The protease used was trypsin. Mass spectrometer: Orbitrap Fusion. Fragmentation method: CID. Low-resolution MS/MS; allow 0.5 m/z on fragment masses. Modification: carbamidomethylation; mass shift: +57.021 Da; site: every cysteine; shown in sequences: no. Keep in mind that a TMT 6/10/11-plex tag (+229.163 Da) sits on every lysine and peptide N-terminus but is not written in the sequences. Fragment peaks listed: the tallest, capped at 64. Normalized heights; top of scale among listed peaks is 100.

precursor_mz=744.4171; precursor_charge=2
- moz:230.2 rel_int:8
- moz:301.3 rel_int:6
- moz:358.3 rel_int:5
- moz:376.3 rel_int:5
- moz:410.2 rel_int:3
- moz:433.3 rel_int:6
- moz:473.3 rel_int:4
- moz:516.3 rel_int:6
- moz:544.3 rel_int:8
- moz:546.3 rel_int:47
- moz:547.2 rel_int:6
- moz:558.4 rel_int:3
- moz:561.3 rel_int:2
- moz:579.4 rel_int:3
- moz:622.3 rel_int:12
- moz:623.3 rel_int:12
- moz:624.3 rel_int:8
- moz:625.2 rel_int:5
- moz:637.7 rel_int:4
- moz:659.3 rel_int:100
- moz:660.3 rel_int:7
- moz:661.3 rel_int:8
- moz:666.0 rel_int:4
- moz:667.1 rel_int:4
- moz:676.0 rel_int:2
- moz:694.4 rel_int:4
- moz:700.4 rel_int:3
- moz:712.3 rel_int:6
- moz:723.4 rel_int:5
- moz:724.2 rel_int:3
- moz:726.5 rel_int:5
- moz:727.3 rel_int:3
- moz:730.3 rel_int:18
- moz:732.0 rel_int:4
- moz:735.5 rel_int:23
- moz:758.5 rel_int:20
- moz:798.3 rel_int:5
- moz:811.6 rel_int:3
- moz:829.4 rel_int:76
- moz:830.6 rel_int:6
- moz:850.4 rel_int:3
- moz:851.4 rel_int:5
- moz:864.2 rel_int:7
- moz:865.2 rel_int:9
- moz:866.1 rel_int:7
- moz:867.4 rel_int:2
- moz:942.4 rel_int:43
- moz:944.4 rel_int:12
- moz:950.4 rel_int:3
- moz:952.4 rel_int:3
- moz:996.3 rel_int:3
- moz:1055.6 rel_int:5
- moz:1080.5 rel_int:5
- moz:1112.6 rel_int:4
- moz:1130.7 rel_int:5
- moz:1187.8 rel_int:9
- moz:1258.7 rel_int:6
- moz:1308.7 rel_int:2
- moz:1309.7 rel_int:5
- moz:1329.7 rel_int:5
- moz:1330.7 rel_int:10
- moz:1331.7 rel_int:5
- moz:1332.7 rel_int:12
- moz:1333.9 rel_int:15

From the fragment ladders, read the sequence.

The precursor is at m/z 744.4171, its charge is 2+, and its neutral mass is 1486.820 Da.

y series, reading in from the C-terminus, initial value water plus a proton (19.018):
y1 376.3: +357.3 = K(+229.16)
y2 433.3: +57.0 = G
y3 546.3: +113.0 = L/I
y4 661.3: +115.0 = D
y5 758.5: +97.2 = P
y6 829.4: +70.9 = A
y7 944.4: +115.0 = D
From: last y ion; to: whole peptide (MH+); difference: 543.4 = a gap, perhaps Q + W, after taking off the terminal +229.16

b ladder from the N-terminus, baseline proton = 1.007:
b1 301.3: +300.3 = A with the terminal +229.16
b3 544.3: +243.0 = a gap, perhaps D + Q, or E + N, or G + W, or R + S
b4 659.3: +115.0 = D
b5 730.3: +71.0 = A
b7 942.4: +212.1 = a gap, perhaps D + P, or L/I + V
b8 1055.6: +113.2 = L/I
MH+ less water exceeds the last b ion by 414.2, corresponding to a gap, perhaps G + K(+229.16)

These singly charged ions give only part of the sequence: A[243.0 Da]DAPDLGK. Each L may be isoleucine.

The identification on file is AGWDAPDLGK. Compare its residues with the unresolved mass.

The gap of 243.0 is GW, calculated 243.101.
The whole peptide comes to 1486.819 Da, against 1486.820 measured.

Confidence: confident
Peak identities:
376.3: y(1)
433.3: y(2)
546.3: y(3)
661.3: y(4)
758.5: y(5)
829.4: y(6)
944.4: y(7)
301.3: b(1)
544.3: b(3)
659.3: b(4)
730.3: b(5)
942.4: b(7)
1055.6: b(8)
712.3: b(5)-H2O
516.3: a(3)
735.5: precursor-H2O²⁺
547.2: y(3) M+1
660.3: b(4) M+1
830.6: y(6) M+1